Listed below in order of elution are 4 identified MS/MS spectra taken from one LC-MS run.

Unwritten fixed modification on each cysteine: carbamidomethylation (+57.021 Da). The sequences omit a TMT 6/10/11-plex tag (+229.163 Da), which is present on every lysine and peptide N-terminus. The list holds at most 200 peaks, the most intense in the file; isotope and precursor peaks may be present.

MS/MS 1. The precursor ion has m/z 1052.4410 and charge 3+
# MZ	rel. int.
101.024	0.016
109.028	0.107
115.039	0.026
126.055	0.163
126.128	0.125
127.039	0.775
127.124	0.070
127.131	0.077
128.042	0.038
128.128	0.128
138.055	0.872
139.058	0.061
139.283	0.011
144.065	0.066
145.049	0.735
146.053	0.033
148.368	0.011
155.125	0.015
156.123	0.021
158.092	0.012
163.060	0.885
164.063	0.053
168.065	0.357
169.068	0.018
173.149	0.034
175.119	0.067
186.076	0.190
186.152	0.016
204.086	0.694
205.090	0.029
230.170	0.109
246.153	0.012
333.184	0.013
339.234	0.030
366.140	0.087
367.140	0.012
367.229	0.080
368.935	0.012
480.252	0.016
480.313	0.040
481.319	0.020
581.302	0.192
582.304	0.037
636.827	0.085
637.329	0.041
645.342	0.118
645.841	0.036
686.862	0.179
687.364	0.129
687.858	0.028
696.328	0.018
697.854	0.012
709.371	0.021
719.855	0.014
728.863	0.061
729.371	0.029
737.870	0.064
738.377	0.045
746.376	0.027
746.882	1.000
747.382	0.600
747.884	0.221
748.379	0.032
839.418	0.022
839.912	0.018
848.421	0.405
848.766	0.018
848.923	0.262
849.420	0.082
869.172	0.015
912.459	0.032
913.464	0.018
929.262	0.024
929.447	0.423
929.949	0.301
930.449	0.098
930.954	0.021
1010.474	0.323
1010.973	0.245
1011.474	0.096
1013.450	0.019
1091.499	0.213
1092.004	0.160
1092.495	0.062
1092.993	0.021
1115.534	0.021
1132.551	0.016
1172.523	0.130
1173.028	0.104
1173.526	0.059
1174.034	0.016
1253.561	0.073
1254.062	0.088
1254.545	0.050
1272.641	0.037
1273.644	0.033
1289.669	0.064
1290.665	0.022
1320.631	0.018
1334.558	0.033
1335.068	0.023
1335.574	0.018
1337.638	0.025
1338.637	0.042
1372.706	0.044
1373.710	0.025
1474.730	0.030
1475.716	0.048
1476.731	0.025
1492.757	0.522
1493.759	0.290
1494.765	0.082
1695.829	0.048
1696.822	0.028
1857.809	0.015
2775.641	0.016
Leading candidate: HLN[+1864.6342]DTFSAR picked at isotope +1
Certainty: probable, 90%
Monoisotopic mass: 3153.3069 Da
Explained intensity: 65%
Bond coverage: 8 of 8
Fragment ions: tag reporter (126.128), tag reporter (127.124), tag reporter (127.131), tag reporter (128.128), ox HexNAc fragment (138.055), ox HexNAc fragment+i (139.058), ox HexNAc fragment (144.065), y1-17 (158.092), ox HexNAc-2H2O (168.065), ox HexNAc-2H2O+i (169.068), y1 (175.119), ox HexNAc-H2O (186.076), ox HexNAc (204.086), ox HexNAc+i (205.090), intact tag (230.170), y2 (246.153), y3 (333.184), a1 (339.234), ox HexHexNAc (366.140), ox HexHexNAc+i (367.140), b1 (367.229), y4 (480.252), b2 (480.313), b2+i (481.319), y5 (581.302), y5+i (582.304), Y0(2+) (645.342), Y0(2+)+i (645.841), y6 (696.328), b4 (709.371), Y1(2+) (746.882), Y1(2+)+i (747.382), Y1(2+)+2i (747.884), Y1(2+)+3i (748.379), Y2(2+) (848.421), Y2(2+)+i (848.923), Y2(2+)+2i (849.420), Y3(2+) (929.447), Y3(2+)+i (929.949), Y3(2+)+2i (930.449), Y3(2+)+3i (930.954), Y4(2+) (1010.474), Y4(2+)+i (1010.973), Y4(2+)+2i (1011.474), Y5(2+) (1091.499), Y5(2+)+i (1092.004), Y0 (1289.669), Y0+i (1290.665), Y1 (1492.757), Y1+i (1493.759), Y1+2i (1494.765), Y2 (1695.829), Y2+i (1696.822)

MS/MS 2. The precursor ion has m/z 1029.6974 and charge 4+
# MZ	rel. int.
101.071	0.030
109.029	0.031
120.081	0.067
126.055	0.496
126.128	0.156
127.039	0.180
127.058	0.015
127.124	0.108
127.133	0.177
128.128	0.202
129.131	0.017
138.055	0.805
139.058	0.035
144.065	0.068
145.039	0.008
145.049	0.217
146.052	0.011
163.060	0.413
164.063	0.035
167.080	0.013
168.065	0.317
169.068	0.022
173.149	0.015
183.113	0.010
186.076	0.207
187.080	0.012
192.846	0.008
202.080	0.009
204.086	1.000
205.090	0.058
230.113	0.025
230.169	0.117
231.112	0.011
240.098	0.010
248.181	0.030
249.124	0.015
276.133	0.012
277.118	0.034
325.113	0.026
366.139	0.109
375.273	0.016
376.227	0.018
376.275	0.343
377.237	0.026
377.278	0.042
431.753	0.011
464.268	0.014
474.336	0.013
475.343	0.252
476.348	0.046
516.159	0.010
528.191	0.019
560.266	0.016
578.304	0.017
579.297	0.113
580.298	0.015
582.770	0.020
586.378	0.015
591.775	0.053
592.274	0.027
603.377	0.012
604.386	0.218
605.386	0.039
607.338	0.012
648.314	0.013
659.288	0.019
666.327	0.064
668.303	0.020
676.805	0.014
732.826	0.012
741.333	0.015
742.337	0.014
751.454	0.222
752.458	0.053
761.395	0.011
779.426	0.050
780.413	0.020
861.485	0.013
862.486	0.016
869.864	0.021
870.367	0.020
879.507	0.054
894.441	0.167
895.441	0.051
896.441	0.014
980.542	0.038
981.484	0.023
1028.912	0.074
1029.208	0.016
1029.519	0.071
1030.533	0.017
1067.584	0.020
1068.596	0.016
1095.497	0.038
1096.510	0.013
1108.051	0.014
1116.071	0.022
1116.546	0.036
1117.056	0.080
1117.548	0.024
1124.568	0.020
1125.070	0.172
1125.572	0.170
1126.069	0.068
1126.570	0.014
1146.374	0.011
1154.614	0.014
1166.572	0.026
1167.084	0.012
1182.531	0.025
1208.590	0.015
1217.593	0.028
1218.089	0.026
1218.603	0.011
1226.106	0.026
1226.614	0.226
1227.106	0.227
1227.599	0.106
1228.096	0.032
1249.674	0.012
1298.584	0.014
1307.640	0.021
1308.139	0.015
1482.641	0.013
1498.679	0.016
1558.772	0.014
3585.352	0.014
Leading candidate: FSDSLDSN[+1864.6342]SSTQFEVK picked at isotope +2
Certainty: probable, 90%
Monoisotopic mass: 4112.7607 Da
Explained intensity: 72%
Bond coverage: 14 of 15
Fragment ions: imm Q (101.071), imm F (120.081), tag reporter (126.128), tag reporter (127.124), tag reporter (127.133), tag reporter (128.128), tag reporter (129.131), ox HexNAc fragment (138.055), ox HexNAc fragment+i (139.058), ox HexNAc fragment (144.065), ox HexNAc-2H2O (168.065), ox HexNAc-2H2O+i (169.068), ox HexNAc-H2O (186.076), ox HexNAc-H2O+i (187.080), internal SN (202.080), ox HexNAc (204.086), ox HexNAc+i (205.090), internal TQ (230.113), intact tag (230.169), internal FE-28 (249.124), internal QF (276.133), internal FE (277.118), ox HexHexNAc (366.139), y4(2+) (376.227), y1 (376.275), b1 (377.237), y1+i (377.278), y5-17(2+) (431.753), b2 (464.268), y2 (475.343), y2+i (476.348), ox Hex2HexNAc (528.191), b3 (579.297), b3+i (580.298), y3-18 (586.378), y3 (604.386), y3+i (605.386), b4-18 (648.314), b4 (666.327), y4 (751.454), y4+i (752.458), b5-18 (761.395), b5 (779.426), y5-17 (862.486), y5 (879.507), b6 (894.441), b6+i (895.441), b6+2i (896.441), b7 (981.484), y7 (1067.584), y7+i (1068.596), b8 (1095.497), b8+i (1096.510), Y0(2+) (1125.070), Y0(2+)+i (1125.572), Y0(2+)+2i (1126.069), Y0(2+)+3i (1126.570), y8 (1154.614), b9 (1182.531), Y1(2+) (1226.614), Y1(2+)+i (1227.106), Y1(2+)+2i (1227.599), Y1(2+)+3i (1228.096), b12 (1498.679)

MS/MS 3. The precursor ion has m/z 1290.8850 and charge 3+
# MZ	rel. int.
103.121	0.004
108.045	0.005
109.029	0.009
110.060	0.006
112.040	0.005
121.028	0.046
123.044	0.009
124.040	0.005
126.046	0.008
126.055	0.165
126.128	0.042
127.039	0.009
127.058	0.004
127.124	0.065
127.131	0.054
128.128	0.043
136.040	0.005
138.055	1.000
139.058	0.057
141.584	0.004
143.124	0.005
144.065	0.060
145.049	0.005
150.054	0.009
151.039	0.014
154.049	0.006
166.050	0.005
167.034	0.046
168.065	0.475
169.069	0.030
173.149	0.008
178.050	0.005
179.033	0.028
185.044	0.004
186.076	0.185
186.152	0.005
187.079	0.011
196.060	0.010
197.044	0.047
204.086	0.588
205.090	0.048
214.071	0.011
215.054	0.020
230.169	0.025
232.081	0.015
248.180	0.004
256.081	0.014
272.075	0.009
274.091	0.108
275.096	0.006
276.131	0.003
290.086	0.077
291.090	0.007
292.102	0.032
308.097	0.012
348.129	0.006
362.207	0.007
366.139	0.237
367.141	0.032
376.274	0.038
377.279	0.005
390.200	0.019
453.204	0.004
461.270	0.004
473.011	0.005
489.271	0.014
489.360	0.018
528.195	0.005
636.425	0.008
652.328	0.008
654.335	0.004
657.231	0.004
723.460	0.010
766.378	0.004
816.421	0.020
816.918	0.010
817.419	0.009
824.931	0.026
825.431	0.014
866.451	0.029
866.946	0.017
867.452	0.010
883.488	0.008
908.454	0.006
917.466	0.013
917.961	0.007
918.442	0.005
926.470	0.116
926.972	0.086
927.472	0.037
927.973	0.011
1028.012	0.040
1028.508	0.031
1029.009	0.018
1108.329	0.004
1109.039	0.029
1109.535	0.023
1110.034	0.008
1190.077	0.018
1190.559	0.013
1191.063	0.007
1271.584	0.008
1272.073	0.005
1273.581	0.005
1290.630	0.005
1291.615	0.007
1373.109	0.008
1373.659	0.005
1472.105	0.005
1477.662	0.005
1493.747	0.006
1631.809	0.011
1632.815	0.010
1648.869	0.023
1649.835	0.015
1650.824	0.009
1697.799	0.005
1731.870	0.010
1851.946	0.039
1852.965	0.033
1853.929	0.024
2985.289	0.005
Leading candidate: CVYN[+2220.7674]CSFIK picked at isotope +1
Certainty: probable, 90%
Monoisotopic mass: 3868.6192 Da
Explained intensity: 81%
Bond coverage: 5 of 8
Fragment ions: tag reporter (126.128), tag reporter (127.124), tag reporter (127.131), tag reporter (128.128), ox HexNAc fragment (138.055), ox HexNAc fragment+i (139.058), ox HexNAc fragment (144.065), ox HexNAc-2H2O (168.065), ox HexNAc-2H2O+i (169.069), ox HexNAc-H2O (186.076), ox HexNAc-H2O+i (187.079), ox HexNAc (204.086), ox HexNAc+i (205.090), intact tag (230.169), ox NeuAc-H2O (274.091), ox NeuAc-H2O+i (275.096), ox NeuGc-H2O (290.086), ox NeuGc-H2O+i (291.090), ox NeuAc (292.102), ox NeuGc (308.097), ox HexHexNAc (366.139), ox HexHexNAc+i (367.141), y1 (376.274), y1+i (377.279), b1 (390.200), b2 (489.271), y2 (489.360), y4 (723.460), Y0(2+) (824.931), Y0(2+)+i (825.431), Y1(2+) (926.470), Y1(2+)+i (926.972), Y1(2+)+2i (927.472), Y1(2+)+3i (927.973), Y2(2+) (1028.012), Y2(2+)+i (1028.508), Y2(2+)+2i (1029.009), Y3(2+) (1109.039), Y3(2+)+i (1109.535), Y3(2+)+2i (1110.034), Y4(2+) (1190.077), Y0 (1648.869), Y1 (1851.946), Y1+i (1852.965)

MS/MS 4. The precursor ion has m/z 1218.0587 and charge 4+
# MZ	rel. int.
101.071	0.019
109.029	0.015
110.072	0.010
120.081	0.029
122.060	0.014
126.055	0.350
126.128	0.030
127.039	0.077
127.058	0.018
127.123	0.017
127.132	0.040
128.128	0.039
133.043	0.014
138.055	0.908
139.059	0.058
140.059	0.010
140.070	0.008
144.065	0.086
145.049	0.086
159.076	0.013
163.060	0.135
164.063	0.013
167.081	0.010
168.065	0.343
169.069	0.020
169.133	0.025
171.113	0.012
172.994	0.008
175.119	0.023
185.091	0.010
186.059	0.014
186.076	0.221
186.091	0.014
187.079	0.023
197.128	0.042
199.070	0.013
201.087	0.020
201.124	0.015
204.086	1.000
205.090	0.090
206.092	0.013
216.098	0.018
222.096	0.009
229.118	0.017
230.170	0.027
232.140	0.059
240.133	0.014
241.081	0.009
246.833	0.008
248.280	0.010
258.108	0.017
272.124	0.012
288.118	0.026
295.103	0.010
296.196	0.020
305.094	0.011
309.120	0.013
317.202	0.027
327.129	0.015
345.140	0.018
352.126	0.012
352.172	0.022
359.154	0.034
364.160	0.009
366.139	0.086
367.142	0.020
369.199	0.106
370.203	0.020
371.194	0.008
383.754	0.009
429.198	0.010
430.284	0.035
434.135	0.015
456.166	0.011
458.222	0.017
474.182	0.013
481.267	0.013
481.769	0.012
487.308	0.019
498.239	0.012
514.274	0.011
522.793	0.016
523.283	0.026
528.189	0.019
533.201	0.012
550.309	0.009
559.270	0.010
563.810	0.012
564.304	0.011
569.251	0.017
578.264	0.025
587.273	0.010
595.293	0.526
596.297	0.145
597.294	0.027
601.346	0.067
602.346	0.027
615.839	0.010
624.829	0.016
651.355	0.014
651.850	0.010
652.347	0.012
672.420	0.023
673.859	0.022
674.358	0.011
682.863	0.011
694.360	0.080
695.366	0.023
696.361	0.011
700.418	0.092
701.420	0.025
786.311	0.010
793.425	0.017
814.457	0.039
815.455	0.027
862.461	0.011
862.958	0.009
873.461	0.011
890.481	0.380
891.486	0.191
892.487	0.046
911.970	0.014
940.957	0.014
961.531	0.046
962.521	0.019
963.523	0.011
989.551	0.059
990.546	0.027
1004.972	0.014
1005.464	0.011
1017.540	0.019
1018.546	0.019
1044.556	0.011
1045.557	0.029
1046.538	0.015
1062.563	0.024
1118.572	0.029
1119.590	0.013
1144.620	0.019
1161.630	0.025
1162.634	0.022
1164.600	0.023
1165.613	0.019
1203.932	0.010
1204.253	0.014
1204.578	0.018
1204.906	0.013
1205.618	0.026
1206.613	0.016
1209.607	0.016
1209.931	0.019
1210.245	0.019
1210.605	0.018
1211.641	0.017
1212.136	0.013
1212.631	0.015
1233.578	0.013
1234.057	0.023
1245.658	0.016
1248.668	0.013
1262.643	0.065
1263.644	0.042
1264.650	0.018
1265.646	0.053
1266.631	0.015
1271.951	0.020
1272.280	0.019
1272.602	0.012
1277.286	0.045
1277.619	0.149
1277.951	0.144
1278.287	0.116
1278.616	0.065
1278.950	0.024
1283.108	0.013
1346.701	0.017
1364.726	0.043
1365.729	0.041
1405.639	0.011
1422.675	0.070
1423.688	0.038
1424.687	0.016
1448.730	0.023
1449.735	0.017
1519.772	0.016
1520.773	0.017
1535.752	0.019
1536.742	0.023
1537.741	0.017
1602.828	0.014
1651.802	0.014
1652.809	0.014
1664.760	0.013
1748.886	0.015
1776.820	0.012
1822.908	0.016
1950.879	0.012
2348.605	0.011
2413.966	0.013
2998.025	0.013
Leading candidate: SLGNVNFTVSAEAVESQELCGSEVPVVPEHGR plus an N-glycan near 1241 Da; its composition is open, taking the precursor as the M+1 isotope peak
Certainty: probable, 90%
Fragment ions: imm Q (101.071), imm F (120.081), tag reporter (126.128), tag reporter (127.123), tag reporter (127.132), tag reporter (128.128), imm C(cam) (133.043), ox HexNAc fragment (138.055), ox HexNAc fragment+i (139.059), ox HexNAc fragment (144.065), internal SA (159.076), ox HexNAc-2H2O (168.065), ox HexNAc-2H2O+i (169.069), internal VP-28 (169.133), internal LG (171.113), y1 (175.119), ox HexNAc-H2O (186.076), ox HexNAc-H2O+i (187.079), internal VP (197.128), internal AE (201.087), internal TV (201.124), ox HexNAc (204.086), ox HexNAc+i (205.090), ox HexNAc+2i (206.092), internal SQ (216.098), internal VE (229.118), intact tag (230.170), y2 (232.140), internal QE (258.108), internal AEA (272.124), internal SAE (288.118), internal VPV (296.196), b1 (317.202), internal ESQ-18 (327.129), internal ESQ (345.140), y3-17 (352.172), internal SAEA (359.154), internal PEH (364.160), ox HexHexNAc (366.139), ox HexHexNAc+i (367.142), y3 (369.199), y3+i (370.203), internal QEL (371.194), internal EAVE (429.198), b2 (430.284), internal CGSE (434.135), internal SQEL (458.222), internal ESQE (474.182), b3 (487.308), ox Hex2HexNAc (528.189), y5-17 (578.264), y5 (595.293), y5+i (596.297), b4 (601.346), b4+i (602.346), a5 (672.420), y6 (694.360), y6+i (695.366), b5 (700.418), b5+i (701.420), y7 (793.425), b6 (814.457), b6+i (815.455), y8 (890.481), y8+i (891.486), y8+2i (892.487), b7 (961.531), y9 (989.551), y9+i (990.546), y18(2+) (1004.972), b8-17 (1045.557), b8 (1062.563), b9-17 (1144.620), b9 (1161.630), b9+i (1162.634), y11 (1205.618), y11+i (1206.613), Y0(3+) (1209.607), y23(2+) (1233.578), y12 (1262.643), y12+i (1263.644), y12+2i (1264.650), Y1(3+) (1277.286), Y1(3+)+i (1277.619), Y1(3+)+2i (1277.951), Y1(3+)+3i (1278.287), y24(2+) (1283.108), y13 (1422.675), y13+i (1423.688), y13+2i (1424.687), b12 (1448.730), b12+i (1449.735), b13 (1519.772), b13+i (1520.773), y14 (1535.752)

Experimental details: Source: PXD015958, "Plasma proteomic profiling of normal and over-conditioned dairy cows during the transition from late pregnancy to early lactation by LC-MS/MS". This sample is of Bos taurus origin. Sample conditions: strain: Holstein; material: blood plasma. Enzyme: trypsin. MS used: Q Exactive Plus.